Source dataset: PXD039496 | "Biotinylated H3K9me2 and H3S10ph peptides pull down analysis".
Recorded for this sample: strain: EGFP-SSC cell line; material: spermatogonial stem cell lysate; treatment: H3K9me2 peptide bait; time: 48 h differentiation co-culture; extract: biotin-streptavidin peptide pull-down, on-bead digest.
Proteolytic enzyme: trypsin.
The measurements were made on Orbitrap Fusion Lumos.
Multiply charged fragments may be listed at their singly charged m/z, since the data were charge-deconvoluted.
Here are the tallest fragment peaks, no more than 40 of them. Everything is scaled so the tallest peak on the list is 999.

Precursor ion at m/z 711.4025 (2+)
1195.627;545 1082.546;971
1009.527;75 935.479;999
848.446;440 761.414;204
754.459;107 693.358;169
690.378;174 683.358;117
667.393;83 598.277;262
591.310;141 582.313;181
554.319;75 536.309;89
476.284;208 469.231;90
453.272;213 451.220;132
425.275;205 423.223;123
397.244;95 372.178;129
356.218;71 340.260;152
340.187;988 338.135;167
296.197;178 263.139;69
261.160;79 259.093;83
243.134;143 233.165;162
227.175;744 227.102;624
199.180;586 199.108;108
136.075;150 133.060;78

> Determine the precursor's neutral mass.
Applying (m/z − 1.00728) × 2 yields 1420.790 Da.

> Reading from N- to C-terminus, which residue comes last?
That is arginine (R).

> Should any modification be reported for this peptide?
No, none.

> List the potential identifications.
{"LLLFSSAVDTSIR": "confident, 99%"}

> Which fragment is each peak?
199.180 a2, 227.175 b2, 233.165 internal LF-CO, 261.160 internal LF, 340.260 b3, 476.284 y4, 591.310 y5, 690.378 y6, 761.414 y7, 848.446 y8, 935.479 y9, 1082.546 y10, 1195.627 y11